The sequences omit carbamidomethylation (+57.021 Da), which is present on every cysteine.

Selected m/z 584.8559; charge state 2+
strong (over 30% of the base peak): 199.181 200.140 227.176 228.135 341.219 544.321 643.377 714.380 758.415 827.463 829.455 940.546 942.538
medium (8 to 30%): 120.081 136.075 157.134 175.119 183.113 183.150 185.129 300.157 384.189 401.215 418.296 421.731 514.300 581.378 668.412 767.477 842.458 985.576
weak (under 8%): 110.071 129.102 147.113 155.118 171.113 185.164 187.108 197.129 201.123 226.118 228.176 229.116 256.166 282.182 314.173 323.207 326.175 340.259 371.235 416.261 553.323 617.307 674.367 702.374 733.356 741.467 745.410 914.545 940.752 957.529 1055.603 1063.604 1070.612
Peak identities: 175.119 y1 | 416.261 y4 | 544.321 y6 | 758.415 y8 | 829.455 y9 | 942.538 y10 | 227.176 b2 | 340.259 b3 | 199.181 a2 | 228.135 VGA internal | 300.157 IAD internal
ID: LLIADVGAGLAR (0.99)
Modifications: none
Share of listed intensity explained: 35%
Bonds covered: 6 of 11
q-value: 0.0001
From protein: Exopolyphosphatase 2 (ppx2, P96374)
Species: Mycobacterium tuberculosis
Neutral mass: 1167.697 Da
Stretches of unproven order: D5-V6, G7-A8, G9-A11
Apparently also in the isolation window: LAAFVSPIPVR (2+), giving 185.129 b2 | 256.166 b3 | 581.378 y5 | 668.412 y6 | 767.477 y7 | 914.545 y8

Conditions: Species of origin: Mycobacterium tuberculosis H37Rv. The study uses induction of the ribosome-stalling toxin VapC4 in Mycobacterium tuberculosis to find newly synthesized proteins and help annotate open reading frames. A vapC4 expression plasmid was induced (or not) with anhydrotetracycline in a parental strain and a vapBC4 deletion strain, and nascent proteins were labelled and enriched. The sample was digested using trypsin. These spectra were measured on Orbitrap Eclipse.